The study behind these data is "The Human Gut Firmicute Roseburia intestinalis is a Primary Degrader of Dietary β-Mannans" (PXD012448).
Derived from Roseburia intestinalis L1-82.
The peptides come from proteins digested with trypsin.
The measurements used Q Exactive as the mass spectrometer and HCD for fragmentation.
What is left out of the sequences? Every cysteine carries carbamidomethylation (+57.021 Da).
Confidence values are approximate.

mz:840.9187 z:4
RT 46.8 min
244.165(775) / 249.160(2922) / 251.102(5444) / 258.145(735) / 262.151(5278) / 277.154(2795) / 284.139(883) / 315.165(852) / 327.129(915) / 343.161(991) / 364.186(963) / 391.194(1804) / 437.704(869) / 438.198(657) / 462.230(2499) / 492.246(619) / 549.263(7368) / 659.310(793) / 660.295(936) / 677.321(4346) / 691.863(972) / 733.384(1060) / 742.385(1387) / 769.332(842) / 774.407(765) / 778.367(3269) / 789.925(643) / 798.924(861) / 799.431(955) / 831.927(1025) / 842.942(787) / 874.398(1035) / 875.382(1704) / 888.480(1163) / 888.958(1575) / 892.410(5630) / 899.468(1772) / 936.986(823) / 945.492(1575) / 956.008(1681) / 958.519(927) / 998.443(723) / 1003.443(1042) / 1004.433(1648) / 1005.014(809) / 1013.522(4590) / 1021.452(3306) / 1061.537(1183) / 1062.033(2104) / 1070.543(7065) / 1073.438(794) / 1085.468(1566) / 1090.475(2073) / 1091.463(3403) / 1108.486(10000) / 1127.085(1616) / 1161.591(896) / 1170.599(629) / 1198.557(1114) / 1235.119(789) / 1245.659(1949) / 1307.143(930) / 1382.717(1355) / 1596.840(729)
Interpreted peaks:
ion	m/z
y2+	262.151
y3+	391.194
y4+	462.230
y5+	549.263
y6+	677.321
y7+	778.367
y8+	892.410
y9+	1021.452
y10+	1108.486
b2+	251.102
b3+	364.186
b5+	492.246
b7+	733.384
b11+	1245.659
b12+	1382.717
b12++	691.863
b13++	742.385
b14+	1596.840
b14++	798.924
b16++	899.468
b17++	956.008
b18++	1013.522
b19++	1070.543
b20++	1127.085
b21++	1170.599
b22++	1235.119
y6-H2O+	659.310
y6-NH3+	660.295
y8-H2O+	874.398
y8-NH3+	875.382
y8-H2O++	437.704
y8-NH3++	438.198
y9-H2O+	1003.443
y9-NH3+	1004.433
y10-H2O+	1090.475
y10-NH3+	1091.463
b14-H2O++	789.925
b18-NH3++	1005.014
b19-H2O++	1061.537
b19-NH3++	1062.033
b21-H2O++	1161.591
internal YL-CO	249.160
internal YL	277.154
internal ISN	315.165
internal NLD	343.161
b14++ iso1	799.431
Best candidate: SYLGALQNRLEHTISNLDNISENTQSAESR, probability 99%
Mods: none
Monoisotopic mass: 3359.6342 Da
Precursor mass error: +3.4 ppm
Cleavages seen: 21 of 29
From protein: Flagellin (hag_3, C7GBH2)
Protein positions: 201-230
Protein's organism: Roseburia intestinalis
Neutral mass: 3359.646 Da